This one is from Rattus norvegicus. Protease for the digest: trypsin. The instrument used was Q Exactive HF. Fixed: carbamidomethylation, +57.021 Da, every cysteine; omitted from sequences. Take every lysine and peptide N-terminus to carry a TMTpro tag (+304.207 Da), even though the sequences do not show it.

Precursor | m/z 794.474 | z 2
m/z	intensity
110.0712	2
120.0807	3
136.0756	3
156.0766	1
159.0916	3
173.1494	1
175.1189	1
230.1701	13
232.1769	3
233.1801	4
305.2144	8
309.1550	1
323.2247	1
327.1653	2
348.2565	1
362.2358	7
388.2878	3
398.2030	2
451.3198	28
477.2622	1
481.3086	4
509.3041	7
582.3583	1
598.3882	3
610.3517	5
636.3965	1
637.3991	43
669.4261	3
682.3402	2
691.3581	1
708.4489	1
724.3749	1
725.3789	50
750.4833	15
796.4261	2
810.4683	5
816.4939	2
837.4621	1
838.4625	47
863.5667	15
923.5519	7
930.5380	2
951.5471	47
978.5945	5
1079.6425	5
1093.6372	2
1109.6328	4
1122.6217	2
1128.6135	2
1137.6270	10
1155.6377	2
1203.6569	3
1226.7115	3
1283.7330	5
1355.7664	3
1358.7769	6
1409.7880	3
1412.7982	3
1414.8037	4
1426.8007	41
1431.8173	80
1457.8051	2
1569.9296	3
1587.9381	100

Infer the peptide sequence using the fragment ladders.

The precursor is at m/z 794.474, its charge is 2+, and its neutral mass is 1586.933 Da.

From a start of water plus a proton (19.018), the y ions read from the C-terminal end:
y1 451.3198: +432.3020 = K(+304.21)
y2 637.3991: +186.0793 = W
y3 750.4833: +113.0842 = L/I
y4 863.5667: +113.0834 = L/I
y5 978.5945: +115.0278 = D
y6 1079.6425: +101.0480 = T
y7 1226.7115: +147.0690 = F
Delta (MH+ - last y): 361.23 = G with the terminal +304.21

b-ion ladder, read starting at the N-terminus, from a single proton (1.007):
b1 362.2358: +361.2285 = G with the terminal +304.21
b2 509.3041: +147.0683 = F
b3 610.3517: +101.0476 = T
b4 725.3789: +115.0272 = D
b5 838.4625: +113.0836 = L/I
b6 951.5471: +113.0846 = L/I
b7 1137.6270: +186.0799 = W
Mass difference, last b ion to MH+ minus H2O: 432.30 = K(+304.21)

Matched to GFTDLIWK, 1586.932 Da calc. The mass differences alone cannot distinguish L from I.

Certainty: near certain
Fragment matches: p at 1587.9381, b4 at 725.3789, b5 at 838.4625, b6 at 951.5471, y2 at 637.3991, y1 at 451.3198, y4 at 863.5667, y3 at 750.4833, b7 at 1137.6270, intact tag at 305.2144, b1 at 362.2358, b2 at 509.3041, a6 at 923.5519, y5 at 978.5945, y6 at 1079.6425, a5 at 810.4683, b3 at 610.3517, a7 at 1109.6328, a2 at 481.3086, Imm-F at 120.0807, y7 at 1226.7115, Imm-W at 159.0916, a3 at 582.3583